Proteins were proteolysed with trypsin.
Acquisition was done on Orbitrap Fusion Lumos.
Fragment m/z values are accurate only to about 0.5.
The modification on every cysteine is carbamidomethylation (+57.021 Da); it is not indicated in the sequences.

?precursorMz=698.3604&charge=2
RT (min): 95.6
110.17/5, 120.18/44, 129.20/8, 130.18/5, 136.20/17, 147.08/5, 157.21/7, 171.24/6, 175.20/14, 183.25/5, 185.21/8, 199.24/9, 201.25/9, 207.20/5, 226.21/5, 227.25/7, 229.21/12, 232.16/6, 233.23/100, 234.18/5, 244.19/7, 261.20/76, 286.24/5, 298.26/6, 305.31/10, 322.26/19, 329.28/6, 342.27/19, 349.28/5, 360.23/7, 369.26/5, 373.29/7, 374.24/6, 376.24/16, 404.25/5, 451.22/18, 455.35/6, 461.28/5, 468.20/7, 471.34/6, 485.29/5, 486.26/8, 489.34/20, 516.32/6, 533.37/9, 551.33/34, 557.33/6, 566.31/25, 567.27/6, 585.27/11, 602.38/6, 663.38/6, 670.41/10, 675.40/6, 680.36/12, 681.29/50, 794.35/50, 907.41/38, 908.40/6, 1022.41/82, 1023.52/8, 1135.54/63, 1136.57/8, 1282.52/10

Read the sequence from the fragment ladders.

The 2+ precursor ion, m/z 698.3604, has neutral mass 1394.706 Da.

From the C-terminus, the y series, with water plus one proton (19.018) as its origin:
y1 175.20: +156.18 = R
y2 322.26: +147.06 = F
y3 451.22: +128.96 = E
y4 566.31: +115.09 = D
y5 681.29: +114.98 = D
y6 794.35: +113.06 = L/I
y7 907.41: +113.06 = L/I
y8 1022.41: +115.00 = D
y9 1135.54: +113.13 = L/I
y10 1282.52: +146.98 = F
Taking the last y ion from MH+ leaves 113.19 = L/I

Start at 1.007 (a proton) and follow the b series from the N-terminus:
b2 261.20: +260.19 = a mass that would fit E + M, or F + L/I, or L/I + M(+15.99), or P + Y
b4 489.34: +228.14 = a mass that would fit D + L/I, or E + V, or M + P, or N + N
b5 602.38: +113.04 = L/I

The matching sequence is IFIDLLDDEFR, which has a calculated mass of 1394.708 Da. Caveat: nothing in these steps tells L from I.

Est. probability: 99%
Matched peaks: 175.20 -> y1; 322.26 -> y2; 451.22 -> y3; 566.31 -> y4; 681.29 -> y5; 794.35 -> y6; 907.41 -> y7; 1022.41 -> y8; 1135.54 -> y9; 1282.52 -> y10; 261.20 -> b2; 489.34 -> b4; 602.38 -> b5; 157.21 -> y1-H2O; 305.31 -> y2-NH3; 663.38 -> y5-H2O; 471.34 -> b4-H2O; 233.23 -> a2; 461.28 -> a4; 120.18 -> Imm-F; 567.27 -> y4 iso1; 908.40 -> y7 iso1; 1023.52 -> y8 iso1; 1136.57 -> y9 iso1